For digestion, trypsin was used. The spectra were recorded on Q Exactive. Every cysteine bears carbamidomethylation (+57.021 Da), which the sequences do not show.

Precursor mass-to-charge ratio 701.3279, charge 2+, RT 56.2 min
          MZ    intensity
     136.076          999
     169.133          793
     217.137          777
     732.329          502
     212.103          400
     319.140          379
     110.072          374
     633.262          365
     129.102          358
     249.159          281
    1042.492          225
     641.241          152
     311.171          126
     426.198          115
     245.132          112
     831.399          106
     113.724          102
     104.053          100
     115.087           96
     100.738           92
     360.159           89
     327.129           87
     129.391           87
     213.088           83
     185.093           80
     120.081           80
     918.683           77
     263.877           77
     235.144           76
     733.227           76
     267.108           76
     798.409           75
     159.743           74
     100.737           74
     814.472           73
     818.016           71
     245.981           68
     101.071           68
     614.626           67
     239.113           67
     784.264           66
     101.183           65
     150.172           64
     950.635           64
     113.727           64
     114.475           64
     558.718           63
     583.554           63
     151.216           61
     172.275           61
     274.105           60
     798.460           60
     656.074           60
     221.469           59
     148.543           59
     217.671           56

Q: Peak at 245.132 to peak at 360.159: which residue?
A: Difference 115.027, in line with aspartate (D) (residue mass 115.027).

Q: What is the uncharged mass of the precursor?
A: Subtract 1.00728 from the m/z and multiply the result by 2: 1400.641 Da.

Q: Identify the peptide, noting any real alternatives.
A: IMDPNVVGQEHY (high, 99%)

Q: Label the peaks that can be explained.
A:
101.07,Q immonium
104.05,M immonium
110.07,H immonium
136.08,Y immonium
185.09,internal DP-CO
212.10,internal PN
213.09,internal DP
217.14,a2
239.11,internal EH-CO
245.13,b2
267.11,internal EH
311.17,internal PNV
319.14,y2
327.13,internal DPN
360.16,b3
426.20,internal DPNV
633.26,y5
732.33,y6
831.40,y7
1042.49,y9

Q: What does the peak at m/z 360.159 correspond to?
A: The signal at m/z 360.159 corresponds to b3, namely the first 3 residues (IMD), charge 1+.

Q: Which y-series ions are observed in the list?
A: y2, y5, y6, y7 and y9.

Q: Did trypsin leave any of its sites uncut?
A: Missed cleavages: none.

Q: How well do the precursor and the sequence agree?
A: Calculated m/z 701.3270 implies an error of +1.3 ppm.